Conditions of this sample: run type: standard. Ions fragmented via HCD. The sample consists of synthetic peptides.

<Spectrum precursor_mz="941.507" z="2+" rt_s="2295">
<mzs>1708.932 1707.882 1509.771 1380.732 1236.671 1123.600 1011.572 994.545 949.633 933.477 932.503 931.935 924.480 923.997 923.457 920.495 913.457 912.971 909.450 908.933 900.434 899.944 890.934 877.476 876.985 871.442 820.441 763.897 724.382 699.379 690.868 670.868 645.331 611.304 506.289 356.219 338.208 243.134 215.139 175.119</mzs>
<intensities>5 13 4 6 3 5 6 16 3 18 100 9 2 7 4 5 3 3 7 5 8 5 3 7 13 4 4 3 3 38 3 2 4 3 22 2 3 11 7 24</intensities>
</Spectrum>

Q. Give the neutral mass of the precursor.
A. Result 1880.999 Da; calc: (m/z − 1.00728) × 2.

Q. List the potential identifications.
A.
#1 EILEGSLEPLRNNIER [99%]

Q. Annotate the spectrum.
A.
175.119  y1 +R
645.331  y5
1011.572  y8 +PLR
506.289  y8++
670.868  y11++ +SLE
699.379  y12++ +G
763.897  y13++ +E
820.441  y14++ +L
876.985  y15++ +I
243.134  b2 +EI
356.219  b3 +L
871.442  b8
1707.882  b15
994.545  y8-NH3
1236.671  y10-NH3
1380.732  y12-NH3
690.868  y12-NH3++
1509.771  y13-NH3
338.208  b3-H2O
611.304  b6-H2O
724.382  b7-H2O
215.139  a2
932.503  precursor-H2O++

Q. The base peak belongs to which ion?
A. The identity of the m/z 932.503 peak is precursor-H2O++: the whole peptide after loss of water.

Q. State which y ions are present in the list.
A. y1, y5, y8, y11, y12, y13, y14 and y15.

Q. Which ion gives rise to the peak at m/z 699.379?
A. m/z 699.379 is y12++: the last 12 residues (GSLEPLRNNIER), charge 2+.

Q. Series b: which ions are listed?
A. b2, b3, b8 and b15.